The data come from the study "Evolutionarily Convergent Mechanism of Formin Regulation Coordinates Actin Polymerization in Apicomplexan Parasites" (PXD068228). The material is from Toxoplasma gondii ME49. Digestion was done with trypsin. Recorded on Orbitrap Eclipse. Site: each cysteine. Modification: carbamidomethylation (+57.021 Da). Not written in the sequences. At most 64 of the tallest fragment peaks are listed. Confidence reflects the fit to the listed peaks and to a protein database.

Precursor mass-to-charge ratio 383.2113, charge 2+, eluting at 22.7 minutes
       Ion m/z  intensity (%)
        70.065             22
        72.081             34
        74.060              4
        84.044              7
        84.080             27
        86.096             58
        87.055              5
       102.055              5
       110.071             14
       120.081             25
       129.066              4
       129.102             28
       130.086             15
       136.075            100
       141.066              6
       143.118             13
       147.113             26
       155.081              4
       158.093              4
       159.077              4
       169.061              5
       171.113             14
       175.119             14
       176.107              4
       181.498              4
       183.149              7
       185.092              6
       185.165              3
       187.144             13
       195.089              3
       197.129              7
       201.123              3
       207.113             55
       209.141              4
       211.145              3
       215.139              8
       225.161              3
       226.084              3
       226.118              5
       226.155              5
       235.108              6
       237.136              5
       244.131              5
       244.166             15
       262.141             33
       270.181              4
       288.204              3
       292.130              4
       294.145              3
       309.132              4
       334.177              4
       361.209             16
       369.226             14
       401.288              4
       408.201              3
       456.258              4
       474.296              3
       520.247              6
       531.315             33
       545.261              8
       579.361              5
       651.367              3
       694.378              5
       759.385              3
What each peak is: y1 +K = 147.113, y2 +D = 262.141, y3 +V = 361.209, y4 +L = 474.296, y5 +G = 531.315, y6 +Y = 694.378, b2 +AY = 235.108, b3 +G = 292.130, y1-18 = 129.102, y1-17 = 130.086, y2-18 = 244.131, a2 = 207.113, int. GL-28 = 143.118, int. GL = 171.113, int. GLV = 270.181, int. YGL = 334.177, immonium V = 72.081, immonium K-17 = 84.080, immonium L/I = 86.096, immonium Y = 136.075
Putative peptide: AYGLVDK
Estimated confidence: confident, 99%
Modifications: none | Error: +1.6 ppm | Share of listed intensity explained: 64% | Bonds covered: 6 of 6 | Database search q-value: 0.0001 | Protein's organism: Toxoplasma gondii | Observed mass: 764.408 Da | Order taken from the database: none